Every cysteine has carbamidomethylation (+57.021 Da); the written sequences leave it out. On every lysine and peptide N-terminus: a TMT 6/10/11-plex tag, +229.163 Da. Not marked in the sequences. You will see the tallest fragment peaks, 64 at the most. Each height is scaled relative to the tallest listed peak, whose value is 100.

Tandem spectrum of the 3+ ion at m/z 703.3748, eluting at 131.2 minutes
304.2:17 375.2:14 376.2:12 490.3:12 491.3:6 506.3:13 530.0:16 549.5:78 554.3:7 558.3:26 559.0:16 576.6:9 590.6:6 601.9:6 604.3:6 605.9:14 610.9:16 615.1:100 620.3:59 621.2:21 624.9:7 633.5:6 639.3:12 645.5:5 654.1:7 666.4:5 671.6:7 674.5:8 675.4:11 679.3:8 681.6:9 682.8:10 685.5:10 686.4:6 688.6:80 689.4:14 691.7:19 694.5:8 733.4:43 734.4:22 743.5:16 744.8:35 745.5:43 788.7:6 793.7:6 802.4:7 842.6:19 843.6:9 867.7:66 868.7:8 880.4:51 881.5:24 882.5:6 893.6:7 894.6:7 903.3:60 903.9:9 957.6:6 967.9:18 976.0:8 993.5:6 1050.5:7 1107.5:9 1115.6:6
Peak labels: 304.2 (y2) | 375.2 (y3) | 490.3 (b2) | 506.3 (y4) | 530.0 (b8 2+) | 549.5 (b9-H2O 2+) | 558.3 (b9 2+) | 576.6 (y10 2+) | 605.9 (b10-H2O 2+) | 615.1 (b10 2+) | 620.3 (y5) | 621.2 (y5 isotope) | 624.9 (y11-H2O 2+) | 674.5 (y12-H2O 2+) | 688.6 (b11 2+) | 733.4 (y6) | 734.4 (y6 isotope) | 743.5 (b5) | 744.8 (b12 2+) | 842.6 (b6) | 843.6 (b6 isotope) | 867.7 (b14 2+) | 880.4 (y7) | 881.5 (y7 isotope) | 903.3 (b15 2+) | 957.6 (b7) | 967.9 (b16 2+) | 993.5 (y8) | 1050.5 (y9) | 1115.6 (b9)
Assignment: M[+15.9949]IPGVVDTGLFINMAER (99%)
Mods: oxidation on M1
Formula: C90[13C]4H155N22[15N]O27S2
Monoisotopic mass: 2107.1009 Da
Precursor error: +0.8 ppm
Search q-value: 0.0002
Protein match: Ribose-5-phosphate isomerase (RPIA, P49247)
Organism: Homo sapiens
Measured neutral mass: 2107.103 Da
Order taken from the database: M1-I2, P3-V5

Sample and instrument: Origin (species): Homo sapiens. Protease used: trypsin. Spectra were acquired by CID fragmentation; the instrument was Orbitrap Fusion Lumos. MS2 resolution: low (0.5 m/z tolerance).